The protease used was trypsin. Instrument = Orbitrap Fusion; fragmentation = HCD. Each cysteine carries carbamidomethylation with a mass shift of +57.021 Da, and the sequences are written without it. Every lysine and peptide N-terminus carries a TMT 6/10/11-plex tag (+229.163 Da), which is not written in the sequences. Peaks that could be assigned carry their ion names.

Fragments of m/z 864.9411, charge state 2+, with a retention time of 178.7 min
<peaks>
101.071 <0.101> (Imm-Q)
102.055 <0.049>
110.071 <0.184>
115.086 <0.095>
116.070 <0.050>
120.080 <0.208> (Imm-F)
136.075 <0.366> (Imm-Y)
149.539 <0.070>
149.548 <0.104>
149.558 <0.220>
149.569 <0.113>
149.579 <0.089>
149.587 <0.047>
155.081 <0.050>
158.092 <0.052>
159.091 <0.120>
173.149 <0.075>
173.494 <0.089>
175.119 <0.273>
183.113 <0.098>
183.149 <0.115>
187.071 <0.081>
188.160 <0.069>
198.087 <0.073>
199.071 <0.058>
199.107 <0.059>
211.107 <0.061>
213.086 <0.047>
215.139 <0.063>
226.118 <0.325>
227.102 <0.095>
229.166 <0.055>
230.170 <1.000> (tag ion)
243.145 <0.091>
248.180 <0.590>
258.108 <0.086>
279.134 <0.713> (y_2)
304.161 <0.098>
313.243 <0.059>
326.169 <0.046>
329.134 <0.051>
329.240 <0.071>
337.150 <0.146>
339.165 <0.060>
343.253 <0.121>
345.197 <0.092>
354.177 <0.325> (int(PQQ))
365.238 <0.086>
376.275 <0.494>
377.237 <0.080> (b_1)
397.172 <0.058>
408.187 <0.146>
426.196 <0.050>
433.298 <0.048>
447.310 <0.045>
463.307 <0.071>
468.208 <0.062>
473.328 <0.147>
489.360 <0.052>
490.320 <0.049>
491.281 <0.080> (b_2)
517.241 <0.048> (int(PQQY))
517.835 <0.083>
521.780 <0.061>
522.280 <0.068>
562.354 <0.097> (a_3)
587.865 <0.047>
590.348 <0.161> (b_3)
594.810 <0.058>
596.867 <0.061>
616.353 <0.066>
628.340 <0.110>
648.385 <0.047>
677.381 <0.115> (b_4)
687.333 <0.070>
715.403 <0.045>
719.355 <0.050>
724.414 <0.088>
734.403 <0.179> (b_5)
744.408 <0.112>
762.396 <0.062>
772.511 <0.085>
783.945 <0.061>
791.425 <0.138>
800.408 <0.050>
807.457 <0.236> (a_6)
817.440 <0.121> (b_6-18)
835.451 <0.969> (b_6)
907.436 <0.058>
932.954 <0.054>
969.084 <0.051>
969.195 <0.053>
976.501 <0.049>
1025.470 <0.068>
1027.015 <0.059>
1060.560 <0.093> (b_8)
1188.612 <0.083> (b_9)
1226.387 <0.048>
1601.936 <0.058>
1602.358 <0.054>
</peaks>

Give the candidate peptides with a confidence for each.
1. FNVSGTPQQYVPY: 0.99